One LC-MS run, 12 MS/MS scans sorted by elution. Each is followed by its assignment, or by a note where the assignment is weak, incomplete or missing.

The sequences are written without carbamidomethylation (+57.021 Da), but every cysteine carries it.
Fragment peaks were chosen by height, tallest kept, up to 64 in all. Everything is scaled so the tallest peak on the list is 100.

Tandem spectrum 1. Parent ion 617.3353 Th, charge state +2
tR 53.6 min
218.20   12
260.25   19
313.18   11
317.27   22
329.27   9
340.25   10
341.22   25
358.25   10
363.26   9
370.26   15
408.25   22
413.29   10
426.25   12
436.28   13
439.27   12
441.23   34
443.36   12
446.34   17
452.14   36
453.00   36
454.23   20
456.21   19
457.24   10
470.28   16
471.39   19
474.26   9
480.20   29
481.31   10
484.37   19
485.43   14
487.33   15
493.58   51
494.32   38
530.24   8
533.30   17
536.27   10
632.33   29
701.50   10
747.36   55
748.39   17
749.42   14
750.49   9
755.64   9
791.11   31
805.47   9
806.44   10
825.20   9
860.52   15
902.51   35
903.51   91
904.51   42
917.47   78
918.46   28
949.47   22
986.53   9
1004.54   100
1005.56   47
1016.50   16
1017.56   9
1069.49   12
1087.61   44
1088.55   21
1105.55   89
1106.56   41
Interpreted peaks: 1004.54 (y_10) | 1105.55 (y_11) | 917.47 (y_9) | 747.36 (y_7) | 1005.56 (y_10 M+1) | 1087.61 (b_11) | 1106.56 (y_11 M+1) | 632.33 (y_6) | 918.46 (y_9 M+1) | 317.27 (y_3 or b_3) | 533.30 (y_5) | 748.39 (y_7 M+1) | 470.28 (b_5-NH3) | 1016.50 (b_10) | 487.33 (b_5) | 860.52 (y_8) | 218.20 (y_2) | 1069.49 (b_11-H2O) | 701.50 (b_7) | 1017.56 (b_10 M+1) | 986.53 (y_10-H2O)
Rank 1: KTSGIDVTDVAK [very strong]
Modified residues: none
Error: -4.2 ppm
Intensity explained: 44%
Bonds covered: 9 of 11

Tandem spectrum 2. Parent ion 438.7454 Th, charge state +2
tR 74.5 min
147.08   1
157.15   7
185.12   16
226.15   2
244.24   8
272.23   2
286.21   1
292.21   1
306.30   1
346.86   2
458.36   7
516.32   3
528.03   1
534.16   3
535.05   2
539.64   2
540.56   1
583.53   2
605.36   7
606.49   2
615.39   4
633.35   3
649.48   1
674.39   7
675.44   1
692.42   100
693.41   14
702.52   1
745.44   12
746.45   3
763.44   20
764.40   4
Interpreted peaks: 692.42 (y_6) | 763.44 (y_7) | 185.12 (b_2) | 693.41 (y_6 M+1) | 745.44 (y_7-H2O) | 157.15 (a_2) | 458.36 (y_4) | 674.39 (y_6-H2O) | 615.39 (b_6-H2O) | 764.40 (y_7 M+1) | 516.32 (b_5-H2O) | 534.16 (b_5) | 633.35 (b_6)
Rank 1: IASFDVPK [very strong]
Modified residues: none
Error: +1.1 ppm
Intensity explained: 83%
Bonds covered: 5 of 7

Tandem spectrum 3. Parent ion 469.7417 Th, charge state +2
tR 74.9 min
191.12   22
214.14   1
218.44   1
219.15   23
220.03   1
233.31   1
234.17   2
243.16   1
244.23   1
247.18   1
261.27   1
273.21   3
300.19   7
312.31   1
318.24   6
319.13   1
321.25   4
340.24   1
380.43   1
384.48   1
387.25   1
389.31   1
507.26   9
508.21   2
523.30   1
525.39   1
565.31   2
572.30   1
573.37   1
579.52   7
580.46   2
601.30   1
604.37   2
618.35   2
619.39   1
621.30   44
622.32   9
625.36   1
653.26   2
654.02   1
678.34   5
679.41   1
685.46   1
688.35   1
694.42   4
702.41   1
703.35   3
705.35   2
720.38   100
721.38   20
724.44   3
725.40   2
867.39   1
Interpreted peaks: 720.38 (y_6) | 621.30 (y_5) | 219.15 (b_2) | 191.12 (a_2) | 721.38 (y_6 M+1) | 507.26 (y_4) | 622.32 (y_5 M+1) | 300.19 (b_3-H2O) | 318.24 (b_3) | 321.25 (y_3) | 703.35 (y_6-NH3) | 618.35 (b_5) | 508.21 (y_4 M+1) | 619.39 (b_5 M+1)
Rank 1: AFVNWSSK [very strong]
Modified residues: none
Error: +3.3 ppm
Intensity explained: 79%
Bonds covered: 4 of 7

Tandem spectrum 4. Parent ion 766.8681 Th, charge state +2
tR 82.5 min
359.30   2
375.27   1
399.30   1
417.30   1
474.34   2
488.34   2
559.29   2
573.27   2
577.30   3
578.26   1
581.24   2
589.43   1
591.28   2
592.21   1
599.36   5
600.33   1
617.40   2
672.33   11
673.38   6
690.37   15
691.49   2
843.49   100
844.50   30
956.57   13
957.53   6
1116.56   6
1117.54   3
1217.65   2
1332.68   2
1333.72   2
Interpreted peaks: 843.49 (y_7) | 844.50 (y_7 M+1) | 690.37 (b_6) | 956.57 (y_8) | 672.33 (b_6-H2O) | 1116.56 (y_9) | 957.53 (y_8 M+1) | 599.36 (y_5-H2O) | 577.30 (b_5) | 1117.54 (y_9 M+1) | 691.49 (b_6 M+1) | 1332.68 (y_11) | 488.34 (y_4) | 359.30 (y_3) | 559.29 (b_5-H2O) | 617.40 (y_5) | 1333.72 (y_11 M+1) | 417.30 (b_4) | 399.30 (b_4-H2O) | 578.26 (b_5 M+1)
Rank 1: VTDTCIPEEEAIR [very strong]
Modified residues: only the fixed ones
Error: +1.8 ppm
Intensity explained: 91%
Bonds covered: 7 of 12

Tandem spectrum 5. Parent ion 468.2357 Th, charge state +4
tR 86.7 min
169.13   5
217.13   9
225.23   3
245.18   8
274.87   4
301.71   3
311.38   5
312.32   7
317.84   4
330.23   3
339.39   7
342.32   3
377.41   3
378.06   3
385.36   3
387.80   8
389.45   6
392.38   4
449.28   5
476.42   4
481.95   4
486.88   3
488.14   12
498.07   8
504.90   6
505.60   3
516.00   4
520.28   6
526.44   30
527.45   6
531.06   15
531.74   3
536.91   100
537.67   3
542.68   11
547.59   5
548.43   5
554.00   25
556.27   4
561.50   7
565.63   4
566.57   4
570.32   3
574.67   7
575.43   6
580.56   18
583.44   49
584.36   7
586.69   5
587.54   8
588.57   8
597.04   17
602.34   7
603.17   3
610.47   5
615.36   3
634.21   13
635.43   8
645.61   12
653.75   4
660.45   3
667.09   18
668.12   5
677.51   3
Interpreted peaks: 536.91 (y_14-H2O^3+) | 583.44 (y_10^2+) | 526.44 (y_9^2+) | 667.09 (y_12-H2O^2+) | 634.21 (b_5) | 542.68 (y_14^3+) | 217.13 (a_2) | 245.18 (b_2) | 312.32 (y_2) | 520.28 (b_4) | 449.28 (y_3) | 548.43 (y_4)
Rank 1: IMFQNANGLGFEVHHR [very strong]
Modified residues: none
Error: +1.7 ppm
Intensity explained: 45%
Bonds covered: 8 of 15

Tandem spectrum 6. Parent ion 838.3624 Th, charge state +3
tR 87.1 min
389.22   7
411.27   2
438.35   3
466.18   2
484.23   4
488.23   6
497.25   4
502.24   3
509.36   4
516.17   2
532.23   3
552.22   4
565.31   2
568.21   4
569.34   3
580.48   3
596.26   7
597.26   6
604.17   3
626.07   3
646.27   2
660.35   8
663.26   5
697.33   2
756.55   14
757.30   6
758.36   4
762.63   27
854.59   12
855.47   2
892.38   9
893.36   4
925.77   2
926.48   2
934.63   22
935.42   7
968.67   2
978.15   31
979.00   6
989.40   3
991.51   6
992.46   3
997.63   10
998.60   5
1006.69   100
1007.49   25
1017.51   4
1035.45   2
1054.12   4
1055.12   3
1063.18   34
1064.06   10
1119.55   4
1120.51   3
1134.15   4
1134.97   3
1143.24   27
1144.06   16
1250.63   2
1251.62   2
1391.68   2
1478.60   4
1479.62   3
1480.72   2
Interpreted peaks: 1006.69 (y_18^2+) | 1063.18 (y_19^2+) | 978.15 (y_17^2+) | 762.63 (y_20^3+) | 1143.24 (y_20^2+) | 934.63 (y_16^2+) | 756.55 (y_20-H2O^3+) | 854.59 (y_15^2+) | 997.63 (y_18-H2O^2+) | 892.38 (y_7) | 389.22 (b_3) | 991.51 (y_8) | 663.26 (y_5) | 484.23 (b_4-H2O) | 1478.60 (y_12) | 1017.51 (b_10-H2O) | 893.36 (y_7 M+1) | 1479.62 (y_12 M+1) | 502.24 (b_4) | 992.46 (y_8 M+1) | 1250.63 (y_10) | 1035.45 (b_10)
Rank 1: VECLGSCGTAPMMQVNDSYHEK [very strong]
Modified residues: only the fixed ones
Error: +6.5 ppm
Intensity explained: 63%
Bonds covered: 11 of 21

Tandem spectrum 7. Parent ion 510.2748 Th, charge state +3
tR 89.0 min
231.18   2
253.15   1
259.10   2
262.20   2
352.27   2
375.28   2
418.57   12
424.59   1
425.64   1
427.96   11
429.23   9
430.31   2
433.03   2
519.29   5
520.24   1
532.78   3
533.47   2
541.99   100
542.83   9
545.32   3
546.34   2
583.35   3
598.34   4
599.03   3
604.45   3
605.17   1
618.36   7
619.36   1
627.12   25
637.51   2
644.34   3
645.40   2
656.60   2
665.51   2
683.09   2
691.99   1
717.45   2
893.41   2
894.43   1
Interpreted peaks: 541.99 (y_9^2+) | 627.12 (y_11^2+) | 418.57 (y_11^3+) | 427.96 (y_7^2+) | 429.23 (b_4-H2O) | 618.36 (y_5) | 519.29 (y_4) | 598.34 (y_10^2+) | 532.78 (y_9-H2O^2+) | 893.41 (b_8-H2O) | 430.31 (b_4-H2O M+1) | 619.36 (y_5 M+1) | 520.24 (y_4 M+1) | 894.43 (b_8-H2O M+1)
Rank 1: EFGLLDHVVESRK [moderate]; or EFGLIDHVVESRK [very weak]
Mass alone cannot separate the I and L versions.

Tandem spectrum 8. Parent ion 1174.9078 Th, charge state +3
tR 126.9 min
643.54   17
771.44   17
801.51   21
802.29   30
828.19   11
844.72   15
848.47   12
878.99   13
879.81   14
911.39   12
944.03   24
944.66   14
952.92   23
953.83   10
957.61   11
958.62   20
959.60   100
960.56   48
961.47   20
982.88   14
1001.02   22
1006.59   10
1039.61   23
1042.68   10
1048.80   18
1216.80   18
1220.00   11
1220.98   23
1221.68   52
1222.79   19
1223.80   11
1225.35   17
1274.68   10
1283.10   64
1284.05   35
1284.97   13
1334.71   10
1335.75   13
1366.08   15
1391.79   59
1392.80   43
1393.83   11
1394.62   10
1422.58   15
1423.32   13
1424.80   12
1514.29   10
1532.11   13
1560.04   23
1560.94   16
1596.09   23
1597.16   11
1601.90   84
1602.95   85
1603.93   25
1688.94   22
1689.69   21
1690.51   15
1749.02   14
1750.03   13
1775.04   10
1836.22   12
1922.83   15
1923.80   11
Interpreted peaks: 959.60 (y_9) | 1602.95 (y_15 M+1) | 1601.90 (y_15) | 1283.10 (b_24^2+) | 1391.79 (y_13) | 1221.68 (y_11) | 960.56 (y_9 M+1) | 1392.80 (y_13 M+1) | 1596.09 (b_30^2+) | 1001.02 (b_19-H2O^2+) | 801.51 (y_15^2+) | 1222.79 (y_11 M+1) | 1225.35 (b_23^2+ or y_24-H2O^2+) | 844.72 (b_16^2+) | 1749.02 (y_16) | 982.88 (y_19^2+) | 878.99 (b_17-H2O^2+) | 1532.11 (b_29^2+) | 1750.03 (y_16 M+1) | 957.61 (b_8) | 1334.71 (y_12) | 1775.04 (b_17)
Rank 1: EMRPQSVEVDSSTIGASFPIGLFDPNTGEQSVK [strong]
Modified residues: none
Error: +0.9 ppm
Intensity explained: 53%
Bonds covered: 11 of 32

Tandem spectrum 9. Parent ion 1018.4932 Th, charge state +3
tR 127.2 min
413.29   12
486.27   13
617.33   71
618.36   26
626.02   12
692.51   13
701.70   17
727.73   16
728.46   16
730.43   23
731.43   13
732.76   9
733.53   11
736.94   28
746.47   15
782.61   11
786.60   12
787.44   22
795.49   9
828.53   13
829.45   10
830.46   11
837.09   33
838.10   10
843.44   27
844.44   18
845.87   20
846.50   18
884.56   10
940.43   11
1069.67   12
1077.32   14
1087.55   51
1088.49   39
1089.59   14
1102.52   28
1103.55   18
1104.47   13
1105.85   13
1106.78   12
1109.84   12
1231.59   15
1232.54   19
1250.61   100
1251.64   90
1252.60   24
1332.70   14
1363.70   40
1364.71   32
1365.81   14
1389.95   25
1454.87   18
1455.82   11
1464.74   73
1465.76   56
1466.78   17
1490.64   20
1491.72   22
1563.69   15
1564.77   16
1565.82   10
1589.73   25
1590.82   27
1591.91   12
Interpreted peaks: 1250.61 (y_10) | 1251.64 (y_10 M+1) | 1464.74 (y_12) | 617.33 (y_5) | 1465.76 (y_12 M+1) | 1087.55 (y_9) | 1363.70 (y_11) | 1088.49 (y_9 M+1) | 837.09 (b_16-H2O^2+) | 1364.71 (y_11 M+1) | 1102.52 (b_10) | 736.94 (b_14-H2O^2+) | 1590.82 (b_15 M+1) | 843.44 (y_7) | 618.36 (y_5 M+1) | 1589.73 (b_15) | 1389.95 (b_25^2+) | 730.43 (y_6) | 1491.72 (b_14 M+1) | 787.44 (b_7) | 845.87 (b_16^2+) | 1490.64 (b_14) | 1103.55 (b_10 M+1) | 844.44 (y_7 M+1) | 1564.77 (y_13 M+1) | 1231.59 (b_11) | 1563.69 (y_13) | 1332.70 (b_12) | 486.27 (b_4) | 731.43 (y_6 M+1) | 626.02 (y_10^2+) | 413.29 (y_3) | 786.60 (b_15-H2O^2+) | 782.61 (y_13^2+) | 795.49 (b_15^2+)
Rank 1: SRLETAEDAEETSAVTLYEDLIGFHEK [very strong]
Modified residues: none
Error: +2.1 ppm
Intensity explained: 73%
Bonds covered: 15 of 26

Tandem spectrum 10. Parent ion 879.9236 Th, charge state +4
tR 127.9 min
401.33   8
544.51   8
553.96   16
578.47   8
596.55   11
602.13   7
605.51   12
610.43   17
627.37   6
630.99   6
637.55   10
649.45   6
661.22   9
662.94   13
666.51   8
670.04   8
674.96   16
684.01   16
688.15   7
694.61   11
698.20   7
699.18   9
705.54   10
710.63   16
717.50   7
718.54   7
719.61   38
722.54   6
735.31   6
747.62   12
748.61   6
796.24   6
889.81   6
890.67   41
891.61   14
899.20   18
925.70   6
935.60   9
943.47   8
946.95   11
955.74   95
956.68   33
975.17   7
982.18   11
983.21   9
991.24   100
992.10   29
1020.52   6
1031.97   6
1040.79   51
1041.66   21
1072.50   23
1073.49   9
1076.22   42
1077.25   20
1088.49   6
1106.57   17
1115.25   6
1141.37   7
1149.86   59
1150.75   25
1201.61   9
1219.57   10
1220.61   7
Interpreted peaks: 991.24 (y_17^2+) | 955.74 (y_16^2+) | 1149.86 (y_20^2+) | 1040.79 (y_18^2+) | 1076.22 (y_19^2+) | 719.61 (b_12^2+) | 1072.50 (y_9) | 899.20 (y_15^2+) | 610.43 (b_10^2+) | 1106.57 (b_9) | 553.96 (b_9^2+) | 684.01 (b_11^2+) | 605.51 (y_10^2+) | 637.55 (y_16^3+) | 1219.57 (b_10) | 1201.61 (b_10-H2O) | 935.60 (y_8) | 661.22 (y_17^3+) | 1073.49 (y_9 M+1) | 943.47 (b_8) | 401.33 (y_3) | 578.47 (b_5-H2O) | 1220.61 (b_10 M+1) | 1088.49 (b_9-H2O) | 722.54 (y_6)
Rank 1: ETLDHSIM[Oxidation]YIFAVALQDGTWHHVNSYAPER [very strong]
Modified residues: oxidation on M8
Error: +2.4 ppm
Intensity explained: 57%
Bonds covered: 13 of 29

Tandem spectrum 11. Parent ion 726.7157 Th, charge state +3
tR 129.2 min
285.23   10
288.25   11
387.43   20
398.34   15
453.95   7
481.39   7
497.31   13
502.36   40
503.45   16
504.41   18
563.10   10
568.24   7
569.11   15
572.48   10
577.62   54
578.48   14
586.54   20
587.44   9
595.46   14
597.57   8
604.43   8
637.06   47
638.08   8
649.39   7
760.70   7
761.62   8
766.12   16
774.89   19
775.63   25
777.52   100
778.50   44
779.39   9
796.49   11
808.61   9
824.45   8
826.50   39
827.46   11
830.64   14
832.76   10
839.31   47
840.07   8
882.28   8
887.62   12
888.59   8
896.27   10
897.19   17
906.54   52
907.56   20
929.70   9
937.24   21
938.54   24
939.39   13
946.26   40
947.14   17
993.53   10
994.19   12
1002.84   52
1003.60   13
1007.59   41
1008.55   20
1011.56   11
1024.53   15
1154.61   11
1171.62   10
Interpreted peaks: 777.52 (y_6) | 577.62 (y_9^2+ or b_10-H2O^2+) | 906.54 (y_7) | 1002.84 (b_17^2+) | 637.06 (b_11^2+) | 839.31 (b_14^2+) | 778.50 (y_6 M+1) | 1007.59 (y_8) | 502.36 (y_4) | 946.26 (b_16^2+) | 826.50 (b_7) | 937.24 (b_16-H2O^2+) | 387.43 (y_3) | 1008.55 (y_8 M+1) | 907.56 (y_7 M+1) | 586.54 (b_10^2+) | 774.89 (b_13^2+) | 766.12 (b_13-H2O^2+) | 503.45 (y_4 M+1) | 398.34 (b_3) | 1024.53 (b_9) | 497.31 (b_4) | 887.62 (b_15-H2O^2+) | 827.46 (b_7 M+1) | 288.25 (y_2) | 1154.61 (y_9) | 993.53 (b_17-H2O^2+) | 1171.62 (b_10) | 285.23 (b_2) | 453.95 (y_7^2+)
Rank 1: FHLVLDTPTFTEFQDVLR [very strong]
Modified residues: none
Error: +4.4 ppm
Intensity explained: 68%
Bonds covered: 13 of 17

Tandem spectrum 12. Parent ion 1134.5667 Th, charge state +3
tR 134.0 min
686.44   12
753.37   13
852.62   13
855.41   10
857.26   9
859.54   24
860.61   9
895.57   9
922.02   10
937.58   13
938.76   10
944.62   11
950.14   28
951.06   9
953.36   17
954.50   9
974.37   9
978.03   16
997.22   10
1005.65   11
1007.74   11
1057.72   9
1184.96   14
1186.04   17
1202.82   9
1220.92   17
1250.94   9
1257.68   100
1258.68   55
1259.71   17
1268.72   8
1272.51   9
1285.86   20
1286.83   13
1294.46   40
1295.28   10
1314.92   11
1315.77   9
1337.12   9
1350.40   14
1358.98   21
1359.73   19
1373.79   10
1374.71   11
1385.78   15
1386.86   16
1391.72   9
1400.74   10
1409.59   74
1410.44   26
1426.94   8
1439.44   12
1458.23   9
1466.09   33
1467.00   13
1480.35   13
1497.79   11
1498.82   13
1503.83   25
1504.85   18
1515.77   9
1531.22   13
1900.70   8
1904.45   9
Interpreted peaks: 1257.68 (y_10) | 1409.59 (y_24^2+) | 1258.68 (y_10 M+1) | 1294.46 (y_22^2+) | 1466.09 (y_25^2+) | 950.14 (y_16^2+) | 1503.83 (b_13) | 859.54 (y_7) | 1358.98 (y_23^2+) | 1504.85 (b_13 M+1) | 1220.92 (y_21^2+) | 1386.86 (y_11 M+1) | 1385.78 (y_11) | 1498.82 (y_12) | 686.44 (b_6) | 1007.74 (y_17^2+) | 1272.51 (b_22^2+) | 974.37 (y_8) | 860.61 (y_7 M+1)
Rank 1: DVQELTEFANKLDGLTEIKPWDVAYYSEK [strong]
Modified residues: none
Error: +2.0 ppm
Intensity explained: 50%
Bonds covered: 12 of 28

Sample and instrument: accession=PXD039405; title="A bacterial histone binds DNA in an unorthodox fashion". Recorded for this sample: organism: Bdellovibrio bacteriovorus; material: cells; extract: sucrose gradient top fraction (soluble cytosolic proteins); method: LTQ Orbitrap Velos, CID, 120 min stepped gradient. Digestion protease: trypsin. Acquired with CID fragmentation. Low-resolution MS/MS; allow 0.5 m/z on fragment masses.